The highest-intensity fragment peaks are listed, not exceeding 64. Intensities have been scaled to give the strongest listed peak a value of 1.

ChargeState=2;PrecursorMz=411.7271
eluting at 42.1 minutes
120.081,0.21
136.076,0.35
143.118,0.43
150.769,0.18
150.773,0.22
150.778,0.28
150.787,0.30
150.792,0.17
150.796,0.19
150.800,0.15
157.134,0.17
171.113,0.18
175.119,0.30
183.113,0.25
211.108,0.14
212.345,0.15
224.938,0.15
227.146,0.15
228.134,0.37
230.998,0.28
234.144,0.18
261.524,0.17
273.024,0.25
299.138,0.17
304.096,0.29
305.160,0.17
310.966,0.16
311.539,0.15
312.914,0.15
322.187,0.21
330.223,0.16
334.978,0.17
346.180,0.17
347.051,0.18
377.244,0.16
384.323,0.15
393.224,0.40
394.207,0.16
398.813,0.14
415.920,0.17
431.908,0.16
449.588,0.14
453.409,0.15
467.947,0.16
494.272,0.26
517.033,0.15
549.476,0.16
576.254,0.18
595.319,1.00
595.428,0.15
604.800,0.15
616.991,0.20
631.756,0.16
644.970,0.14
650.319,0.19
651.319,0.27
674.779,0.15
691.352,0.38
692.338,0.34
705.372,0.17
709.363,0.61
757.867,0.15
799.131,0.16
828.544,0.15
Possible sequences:
- LNTTAFR	firm
Mods: none | Formula: C36H59N11O11 | Calculated monoisotopic mass: 821.4396 Da | Explained intensity: 32% | Bond coverage: 6 of 6 | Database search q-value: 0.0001 | Species: Chlamydomonas reinhardtii | Precursor neutral mass: 821.440 Da | Stretches of unproven order: none
Assignments:
120.08  Imm-F
175.12  y1
211.11  b2-17
228.13  b2
305.16  y2-17
322.19  y2
346.18  y6-18(2+)
393.22  y3
494.27  y4
595.32  y5
691.35  y6-18
692.34  y6-17
709.36  y6

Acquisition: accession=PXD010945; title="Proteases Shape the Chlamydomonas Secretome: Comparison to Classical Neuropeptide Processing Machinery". The specimen is from Chlamydomonas reinhardtii. Sample conditions: material: soluble secretome of mating gametes; extract: SDS-PAGE gel slice, tryptic digest. The protease here was trypsin. Spectra were acquired on Orbitrap Fusion.